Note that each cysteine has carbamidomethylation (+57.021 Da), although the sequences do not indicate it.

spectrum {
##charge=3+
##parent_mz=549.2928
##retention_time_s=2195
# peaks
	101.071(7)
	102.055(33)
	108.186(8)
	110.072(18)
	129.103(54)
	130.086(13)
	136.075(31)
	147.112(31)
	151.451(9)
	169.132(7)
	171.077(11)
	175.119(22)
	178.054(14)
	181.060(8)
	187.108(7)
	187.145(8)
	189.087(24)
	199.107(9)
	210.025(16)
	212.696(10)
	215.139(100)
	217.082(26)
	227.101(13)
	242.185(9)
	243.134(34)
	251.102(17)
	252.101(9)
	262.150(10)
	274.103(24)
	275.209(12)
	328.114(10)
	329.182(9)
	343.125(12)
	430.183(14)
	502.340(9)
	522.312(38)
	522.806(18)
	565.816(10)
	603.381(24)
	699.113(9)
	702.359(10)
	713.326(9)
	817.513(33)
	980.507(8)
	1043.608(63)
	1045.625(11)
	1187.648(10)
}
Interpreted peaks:
* 147.11 = y_1
* 275.21 = y_2
* 502.34 = y_4
* 603.38 = y_5
* 817.51 = y_7
* 1043.61 = y_9
* 522.31 = y_9^2+
* 565.82 = y_10^2+
* 1187.65 = y_11
* 702.36 = y_13^2+
* 243.13 = b_2
* 129.10 = y_1-H2O
* 130.09 = y_1-NH3
* 215.14 = a_2
* 189.09 = int(ES-CO)
* 199.11 = int(PE-CO)
* 217.08 = int(ES)
* 227.10 = int(PE)
* 242.19 = int(LK)
* 274.10 = int(SEG)
* 329.18 = int(LTN)
* 102.06 = immonium E
Ranking:
* LESEGSPETLTNLKK, probability 99%
Mass error: -0.3 ppm
Matched intensity: 66%
Bond coverage: 9 of 14
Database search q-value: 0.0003
Protein: Very-long-chain (3R)-3-hydroxyacyl-CoA dehydratase (Hacd3, A6J5D7)
Position in protein: 133-147
Precursor neutral mass: 1644.857 Da
Stretches of unproven order: L1-E2, S3-E4, P7-E8, T9-L10, N12-L13

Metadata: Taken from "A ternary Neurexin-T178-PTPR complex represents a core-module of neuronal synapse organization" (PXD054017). The study's record names Mus musculus and Rattus norvegicus. Digestion protease: trypsin.